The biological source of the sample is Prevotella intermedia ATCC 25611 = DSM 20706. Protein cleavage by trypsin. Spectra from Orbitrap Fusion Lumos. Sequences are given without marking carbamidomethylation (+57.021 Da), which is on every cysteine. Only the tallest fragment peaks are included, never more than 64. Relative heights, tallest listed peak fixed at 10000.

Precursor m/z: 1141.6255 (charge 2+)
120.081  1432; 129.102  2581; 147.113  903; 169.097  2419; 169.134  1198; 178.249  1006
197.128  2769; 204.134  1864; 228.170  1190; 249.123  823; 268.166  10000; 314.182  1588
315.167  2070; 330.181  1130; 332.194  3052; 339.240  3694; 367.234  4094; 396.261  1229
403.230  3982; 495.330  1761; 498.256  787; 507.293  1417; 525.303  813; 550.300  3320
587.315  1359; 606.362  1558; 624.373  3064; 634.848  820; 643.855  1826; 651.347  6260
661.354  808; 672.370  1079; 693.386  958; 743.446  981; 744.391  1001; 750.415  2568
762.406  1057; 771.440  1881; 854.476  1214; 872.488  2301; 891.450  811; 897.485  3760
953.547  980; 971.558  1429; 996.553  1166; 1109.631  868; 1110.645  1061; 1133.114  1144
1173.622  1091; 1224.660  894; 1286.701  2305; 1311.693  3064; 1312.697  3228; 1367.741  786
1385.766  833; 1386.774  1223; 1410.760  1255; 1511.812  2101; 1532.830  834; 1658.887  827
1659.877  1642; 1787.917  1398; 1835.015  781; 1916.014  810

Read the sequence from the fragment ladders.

The precursor appears at m/z 1141.6255 with charge 2+; its neutral mass is 2281.236 Da.

y series | from C-terminus | start H2O + H+ (19.018):
y1 147.113: +128.095 = K
y2 204.134: +57.021 = G
y3 332.194: +128.060 = Q
y4 403.230: +71.036 = A
y5 550.300: +147.070 = F
y6 651.347: +101.047 = T
y7 750.415: +99.068 = V
y8 897.485: +147.070 = F
y9 996.553: +99.068 = V
y10 1109.631: +113.078 = L/I
y11 1224.660: +115.029 = D
y12 1311.693: +87.033 = S
y13 1410.760: +99.067 = V
y14 1511.812: +101.052 = T
y15 1658.887: +147.075 = F
y16 1787.917: +129.030 = E
y17 1916.014: +128.097 = K
From the final y ion to the whole peptide (MH+): 366.23 = a stretch that the mass alone does not identify

Stepping through the b ions from the N-terminus, beginning from a proton (1.007):
b2 197.128: +196.121 = a mass that would fit P + V
b3 268.166: +71.038 = A
b4 367.234: +99.068 = V
b5 495.330: +128.096 = K
b6 624.373: +129.043 = E
b7 771.440: +147.067 = F
b8 872.488: +101.048 = T
b9 971.558: +99.070 = V
b11 1173.622: +202.064 = a mass that would fit A + M, or D + S
b12 1286.701: +113.079 = L/I
b13 1385.766: +99.065 = V
b14 1532.830: +147.064 = F

These singly charged ions give only part of the sequence: [196.121]AVKEFTVSDLVFVTFAQGK. L stands for leucine or isoleucine, which have the same mass.

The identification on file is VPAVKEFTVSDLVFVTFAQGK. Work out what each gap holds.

196.121: VP, 196.121 by calculation
The peptide's calculated mass is 2281.236 Da.

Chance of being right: 99%
Annotated peaks:
immonium F	120.081
y1-H2O	129.102
y1	147.113
internal PA	169.097
a2	169.134
b2	197.128
y2	204.134
internal VK	228.170
internal FT	249.123
b3	268.166
y3-H2O	314.182
y3-NH3	315.167
y3	332.194
a4	339.240
b4	367.234
internal PAVK	396.261
y4	403.230
b5	495.330
internal PAVKE	525.303
y5	550.300
b11++	587.315
b6-H2O	606.362
b6	624.373
b12-H2O++	634.848
b12++	643.855
y6	651.347
internal PAVKEF	672.370
b13++	693.386
a7	743.446
y7	750.415
b7	771.440
b8-H2O	854.476
b8	872.488
y8	897.485
b9-H2O	953.547
b9	971.558
y9	996.553
y10	1109.631
parent-NH3++	1133.114
b11	1173.622
y11	1224.660
b12	1286.701
y12	1311.693
y12 isotope	1312.697
b13	1385.766
b13 isotope	1386.774
y13	1410.760
y14	1511.812
b14	1532.830
y15	1658.887
y15 isotope	1659.877
y16	1787.917
y17	1916.014